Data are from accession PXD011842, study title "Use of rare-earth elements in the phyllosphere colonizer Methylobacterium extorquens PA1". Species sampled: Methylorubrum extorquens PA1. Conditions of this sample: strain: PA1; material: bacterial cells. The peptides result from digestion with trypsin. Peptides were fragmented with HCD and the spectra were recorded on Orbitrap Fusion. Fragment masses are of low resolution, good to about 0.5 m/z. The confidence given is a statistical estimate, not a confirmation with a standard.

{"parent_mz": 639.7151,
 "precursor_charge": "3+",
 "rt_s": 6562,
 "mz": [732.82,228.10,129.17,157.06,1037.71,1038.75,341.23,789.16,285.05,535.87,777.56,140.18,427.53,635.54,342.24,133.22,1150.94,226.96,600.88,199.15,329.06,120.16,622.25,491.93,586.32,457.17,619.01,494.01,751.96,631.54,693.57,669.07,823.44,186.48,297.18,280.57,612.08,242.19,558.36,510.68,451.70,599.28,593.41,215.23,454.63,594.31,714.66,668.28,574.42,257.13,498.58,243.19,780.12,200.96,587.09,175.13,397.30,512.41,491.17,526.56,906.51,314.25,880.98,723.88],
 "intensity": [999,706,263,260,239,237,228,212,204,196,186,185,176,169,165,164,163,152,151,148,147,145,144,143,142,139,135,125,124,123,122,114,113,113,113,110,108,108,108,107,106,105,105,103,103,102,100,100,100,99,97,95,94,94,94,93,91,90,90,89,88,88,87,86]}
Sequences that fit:
1) [Carbamyl]-IALIGAGQIGGTLAHLAGLK | low, 40%
Precursor neutral mass: 1916.123 Da
Fragment matches:
129.17 a1 or y1-H2O
157.06 b1
228.10 b2
242.19 y2-H2O
341.23 b3
732.82 y16++
789.16 y17++
880.98 y19++
906.51 y9-NH3
1037.71 y11